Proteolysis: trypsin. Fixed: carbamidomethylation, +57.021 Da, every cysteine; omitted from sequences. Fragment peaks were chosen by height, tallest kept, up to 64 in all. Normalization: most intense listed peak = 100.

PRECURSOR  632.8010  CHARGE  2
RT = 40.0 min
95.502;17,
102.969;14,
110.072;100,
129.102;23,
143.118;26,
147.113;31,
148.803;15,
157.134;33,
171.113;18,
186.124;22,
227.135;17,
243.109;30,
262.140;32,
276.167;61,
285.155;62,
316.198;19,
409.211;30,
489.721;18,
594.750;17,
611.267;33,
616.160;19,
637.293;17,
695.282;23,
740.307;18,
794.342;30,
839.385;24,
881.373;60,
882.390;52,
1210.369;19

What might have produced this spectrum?
GLNVSVCSGDTR [0.99]

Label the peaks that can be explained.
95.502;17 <?>,
102.969;14 <?>,
110.072;100 <?>,
129.102;23 <?>,
143.118;26 <a2>,
147.113;31 <?>,
148.803;15 <?>,
157.134;33 <?>,
171.113;18 <b2>,
186.124;22 <?>,
227.135;17 <?>,
243.109;30 <?>,
262.140;32 <?>,
276.167;61 <y2>,
285.155;62 <b3>,
316.198;19 <?>,
409.211;30 <?>,
489.721;18 <?>,
594.750;17 <?>,
611.267;33 <?>,
616.160;19 <?>,
637.293;17 <?>,
695.282;23 <y6>,
740.307;18 <?>,
794.342;30 <y7>,
839.385;24 <?>,
881.373;60 <y8>,
882.390;52 <?>,
1210.369;19 <?>

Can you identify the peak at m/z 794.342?
For m/z 794.342, the assignment is y7: the last 7 residues (VCSGDTR), charge 1+.

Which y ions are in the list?
y2, y6, y7 and y8.

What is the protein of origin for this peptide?
DUF1104 domain-containing protein (HPATCC43504_00918, A0AAD1DAZ3, Helicobacter pylori), residues 112 to 123; it is shared, with other genes numbering 25.

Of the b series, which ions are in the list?
b2 and b3.